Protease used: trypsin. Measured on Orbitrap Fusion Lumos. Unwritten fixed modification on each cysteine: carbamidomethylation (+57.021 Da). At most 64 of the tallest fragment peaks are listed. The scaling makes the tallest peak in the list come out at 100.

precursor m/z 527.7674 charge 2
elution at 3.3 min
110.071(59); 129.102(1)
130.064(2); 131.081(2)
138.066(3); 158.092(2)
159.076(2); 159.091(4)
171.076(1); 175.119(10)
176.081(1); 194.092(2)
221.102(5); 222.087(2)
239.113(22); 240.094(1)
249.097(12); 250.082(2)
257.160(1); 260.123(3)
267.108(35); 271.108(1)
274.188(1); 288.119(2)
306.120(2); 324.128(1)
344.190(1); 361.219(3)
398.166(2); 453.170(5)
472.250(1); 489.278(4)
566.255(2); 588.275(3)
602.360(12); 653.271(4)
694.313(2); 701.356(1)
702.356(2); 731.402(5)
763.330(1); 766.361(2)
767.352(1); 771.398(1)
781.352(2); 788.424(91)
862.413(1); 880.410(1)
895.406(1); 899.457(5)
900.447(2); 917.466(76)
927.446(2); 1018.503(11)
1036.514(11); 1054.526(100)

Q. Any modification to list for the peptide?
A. No.

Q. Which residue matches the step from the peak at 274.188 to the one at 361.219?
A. For a gap of 87.031, the match is serine (S), with residue mass 87.032.

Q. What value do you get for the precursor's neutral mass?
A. 1053.520 Da, the result of (m/z minus 1.00728) times 2.

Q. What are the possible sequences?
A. HEGELQSVR (0.99)

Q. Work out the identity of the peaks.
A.
mz,ion
110.07,imm H
158.09,y1-NH3
175.12,y1
239.11,a2
249.10,b2-H2O
257.16,y2-NH3
267.11,b2
274.19,y2
306.12,b3-H2O
324.13,b3
344.19,y3-NH3
361.22,y3
453.17,b4
472.25,y4-NH3
489.28,y4
566.26,b5
602.36,y5
694.31,b6
731.40,y6
763.33,b7-H2O
771.40,y7-NH3
781.35,b7
788.42,y7
880.41,b8
899.46,y8-H2O
900.45,y8-NH3
917.47,y8
1054.53,p

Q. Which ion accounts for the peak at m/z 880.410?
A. What appears at m/z 880.410 is b8, namely the first 8 residues (HEGELQSV), charge 1+.